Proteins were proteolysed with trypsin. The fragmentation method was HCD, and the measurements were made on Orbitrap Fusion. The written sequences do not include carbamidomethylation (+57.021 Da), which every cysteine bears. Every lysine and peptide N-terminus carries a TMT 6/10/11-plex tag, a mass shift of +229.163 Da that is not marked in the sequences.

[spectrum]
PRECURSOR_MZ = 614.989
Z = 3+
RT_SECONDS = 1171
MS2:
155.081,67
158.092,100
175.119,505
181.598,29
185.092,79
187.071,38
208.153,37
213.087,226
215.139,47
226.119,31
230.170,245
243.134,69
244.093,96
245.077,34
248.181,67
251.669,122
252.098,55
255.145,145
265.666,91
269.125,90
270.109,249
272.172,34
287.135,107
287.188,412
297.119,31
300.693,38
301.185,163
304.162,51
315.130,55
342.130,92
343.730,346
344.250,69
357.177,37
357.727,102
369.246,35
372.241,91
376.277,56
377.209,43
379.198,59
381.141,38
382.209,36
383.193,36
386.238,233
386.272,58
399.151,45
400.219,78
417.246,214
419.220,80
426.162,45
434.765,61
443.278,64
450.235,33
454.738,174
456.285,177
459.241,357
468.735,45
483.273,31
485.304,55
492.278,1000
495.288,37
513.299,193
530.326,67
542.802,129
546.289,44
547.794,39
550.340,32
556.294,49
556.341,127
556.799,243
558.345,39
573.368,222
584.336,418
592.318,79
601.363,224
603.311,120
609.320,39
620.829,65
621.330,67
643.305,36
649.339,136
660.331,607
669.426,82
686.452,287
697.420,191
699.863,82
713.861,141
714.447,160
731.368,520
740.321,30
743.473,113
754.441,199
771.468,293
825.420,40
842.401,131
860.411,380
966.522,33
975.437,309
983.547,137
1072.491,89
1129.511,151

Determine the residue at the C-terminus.
Arginine (R)

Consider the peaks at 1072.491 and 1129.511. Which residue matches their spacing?
The distance between the peaks is 57.020, which fits the residue mass of glycine (G), 57.021.

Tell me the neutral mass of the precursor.
1841.945 Da, found by subtracting 1.00728 from the m/z and multiplying the difference by 3.

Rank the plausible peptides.
RGSALGPDEAGGELER
Posterior probability: 0.99

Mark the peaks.
y1 (175.119), y2 (304.162), y3 (417.246), y4 (546.289), y5 (603.311), y6 (660.331), y7 (731.368), y8 (860.411), y9 (975.437), y10 (1072.491), y11 (1129.511), b1 (386.272), b3 (530.326), b3²⁺ (265.666), b4 (601.363), b4²⁺ (301.185), b5 (714.447), b5²⁺ (357.727), b6 (771.468), b6²⁺ (386.238), b7²⁺ (434.765), b8 (983.547), b8²⁺ (492.278), b9²⁺ (556.799), b10²⁺ (592.318), b11²⁺ (620.829), b12²⁺ (649.339), b13²⁺ (713.861), y1-NH3 (158.092), y2-NH3 (287.135), y3-NH3 (400.219), y6-NH3 (643.305), y8-H2O (842.401), b3-NH3 (513.299), b4-NH3 (584.336), b5-NH3 (697.420), b6-NH3 (754.441), b8-NH3 (966.522), b8-H2O²⁺ (483.273), b9-H2O²⁺ (547.794), a4 (573.368), a5 (686.452), a6 (743.473), p-NH3³⁺ (609.320), int. GP (155.081), int. PD-CO (185.092), int. GE (187.071), int. PD (213.087), int. EL-CO (215.139), int. EL (243.134), int. GGE (244.093), int. DE (245.077), int. GPD (270.109), int. EAGG (315.130), int. PDE (342.130), int. GGEL (357.177), int. LGPD (383.193), int. GPDE (399.151), tag ion (230.170), b11²⁺ iso1 (621.330)

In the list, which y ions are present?
y1, y2, y3, y4, y5, y6, y7, y8, y9, y10 and y11.

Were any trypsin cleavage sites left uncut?
1; cleavage was missed after R1.